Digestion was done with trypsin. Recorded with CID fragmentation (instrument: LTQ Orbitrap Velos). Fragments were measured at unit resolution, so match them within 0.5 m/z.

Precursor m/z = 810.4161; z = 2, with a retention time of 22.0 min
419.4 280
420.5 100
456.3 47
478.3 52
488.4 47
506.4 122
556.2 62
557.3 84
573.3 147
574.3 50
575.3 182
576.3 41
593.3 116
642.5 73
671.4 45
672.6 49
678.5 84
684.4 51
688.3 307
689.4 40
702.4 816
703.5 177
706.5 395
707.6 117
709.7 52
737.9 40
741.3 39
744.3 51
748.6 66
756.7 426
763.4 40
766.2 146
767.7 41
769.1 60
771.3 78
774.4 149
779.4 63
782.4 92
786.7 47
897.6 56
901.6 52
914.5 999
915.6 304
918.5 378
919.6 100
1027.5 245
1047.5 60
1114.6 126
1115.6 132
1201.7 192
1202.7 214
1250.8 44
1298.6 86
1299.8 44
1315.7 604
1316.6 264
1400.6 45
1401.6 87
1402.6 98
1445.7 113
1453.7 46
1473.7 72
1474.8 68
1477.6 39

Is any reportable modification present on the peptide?
Yes, as follows: an iTRAQ 8-plex tag on the N-terminus.

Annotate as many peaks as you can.
573.3: y5 | 702.4: y6 +E | 914.5: y8 +PD | 1027.5: y9 +L | 1114.6: y10 +S | 1201.7: y11 +S | 419.4: b1 +[iTRAQ8plex]-N | 506.4: b2 +S | 593.3: b3 +S | 706.5: b4 +L | 918.5: b6 +PD | 1047.5: b7 +E | 1445.7: b11 | 556.2: y5-NH3 | 684.4: y6-H2O | 897.6: y8-NH3 | 488.4: b2-H2O | 575.3: b3-H2O | 901.6: b6-NH3 | 478.3: a2 | 678.5: a4 | 420.5: b1 M+1 | 574.3: y5 M+1 | 703.5: y6 M+1 | 707.6: b4 M+1 | 915.6: y8 M+1 | 919.6: b6 M+1

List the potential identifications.
[iTRAQ8plex]-NSSLPDENNVAR
Certainty: 99%
Next best: n/a

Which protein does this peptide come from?
Ecotropic viral integration site 5-like (Evi5l, A0A0G2K1A4, Rattus norvegicus), residues 508 to 519.

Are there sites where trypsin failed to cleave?
Missed sites: 0.

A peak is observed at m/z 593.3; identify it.
It is b3 at m/z 593.3: the first 3 residues (NSS), charge 1+.

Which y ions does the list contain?
y5, y6, y8, y9, y10 and y11.